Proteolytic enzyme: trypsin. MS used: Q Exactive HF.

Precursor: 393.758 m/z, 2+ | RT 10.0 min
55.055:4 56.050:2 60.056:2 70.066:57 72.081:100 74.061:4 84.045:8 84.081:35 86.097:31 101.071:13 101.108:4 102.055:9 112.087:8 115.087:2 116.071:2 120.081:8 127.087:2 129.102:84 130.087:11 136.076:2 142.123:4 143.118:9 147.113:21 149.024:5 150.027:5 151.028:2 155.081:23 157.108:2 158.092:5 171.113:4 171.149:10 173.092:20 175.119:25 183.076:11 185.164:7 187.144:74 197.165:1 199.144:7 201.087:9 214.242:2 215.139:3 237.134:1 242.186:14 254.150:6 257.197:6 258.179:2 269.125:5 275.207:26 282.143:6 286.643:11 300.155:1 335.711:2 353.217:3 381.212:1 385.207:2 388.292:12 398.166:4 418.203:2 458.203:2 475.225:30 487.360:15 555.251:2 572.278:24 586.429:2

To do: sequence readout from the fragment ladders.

Precursor: m/z 393.758; charge: 2+; neutral mass: 785.501 Da.

y series read C-terminus first; origin at water plus a proton (19.018):
y1 147.113: +128.095 = K
y2 275.207: +128.094 = K
y3 388.292: +113.085 = L/I
y4 487.360: +99.068 = V
y5 586.429: +99.069 = V
From the final y ion to the whole peptide (MH+): 200.08 = a gap that could be A + E

b ladder (N-terminus first), start = proton (1.007):
b2 201.087: +200.080 = a gap that could be A + E
b3 300.155: +99.068 = V

What the steps support is <200.080>VVLKK; they leave the rest open. L stands for leucine or isoleucine, which have the same mass.

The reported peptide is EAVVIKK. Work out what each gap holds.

- EA: calculated 200.080, observed 200.080
Peptide mass: 785.501 Da (calculated).

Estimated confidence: firm, 98%
Matched peaks:
- immonium V, 72.081
- immonium E-18, 84.045
- immonium K-17, 84.081
- immonium L/I, 86.097
- immonium K, 101.108
- a(1), 102.055
- y(1)-18, 129.102
- y(1)-17, 130.087
- y(1), 147.113
- a(2), 173.092
- b(2)-18, 183.076
- b(2), 201.087
- y(2)-18, 257.197
- y(2)-17, 258.179
- y(2), 275.207
- b(3)-18, 282.143
- b(3), 300.155
- b(4)-18, 381.212
- y(3), 388.292
- y(4), 487.360
- y(5), 586.429